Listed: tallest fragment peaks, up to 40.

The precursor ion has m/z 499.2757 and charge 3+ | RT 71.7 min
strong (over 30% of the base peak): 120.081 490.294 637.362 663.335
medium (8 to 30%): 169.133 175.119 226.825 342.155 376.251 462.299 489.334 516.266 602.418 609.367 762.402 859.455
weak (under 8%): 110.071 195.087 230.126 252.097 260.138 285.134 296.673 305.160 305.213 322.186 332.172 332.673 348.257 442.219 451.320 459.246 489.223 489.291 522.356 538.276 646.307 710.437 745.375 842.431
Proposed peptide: [TMTpro]-ANFPVFGHFR
Certainty: near certain, 99%
PTMs: a TMTpro tag on the N-terminus; Calculated monoisotopic mass: 1494.8057 Da; Mass error: -0.3 ppm; Share of listed intensity explained: 87%; Bonds covered: 9 of 9; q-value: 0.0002; Precursor neutral mass: 1494.805 Da; Residues whose order the peaks leave open: none
Labelled peaks: imm(H) 110.071 | imm(F) 120.081 | y1+ 175.119 | int GH 195.087 | y3++ 230.126 | int HF 285.134 | y2-NH3+ 305.160 | intact tag 305.213 | y2+ 322.186 | y5++ 332.172 | int FGH 342.155 | a1+ 348.257 | b1+ 376.251 | y3-NH3+ 442.219 | y3+ 459.246 | a2+ 462.299 | int FGHF 489.223 | b2+ 490.294 | y4+ 516.266 | int PVFGH 538.276 | a3+ 609.367 | b3+ 637.362 | y5-NH3+ 646.307 | y5+ 663.335 | y6-NH3+ 745.375 | y6+ 762.402 | y7-NH3+ 842.431 | y7+ 859.455

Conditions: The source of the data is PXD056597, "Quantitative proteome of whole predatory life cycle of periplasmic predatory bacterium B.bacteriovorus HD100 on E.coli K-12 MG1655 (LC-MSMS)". Derived from Bdellovibrio bacteriovorus HD100. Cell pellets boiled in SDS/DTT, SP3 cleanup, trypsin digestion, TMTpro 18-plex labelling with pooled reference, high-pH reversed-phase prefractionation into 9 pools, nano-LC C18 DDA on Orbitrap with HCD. Sample details: strain: HD100 and K-12 MG1655; material: cell pellet; genotype: wild type; medium: Ca/HEPES buffer. Digest: trypsin. The measurements were made on Orbitrap Fusion Lumos.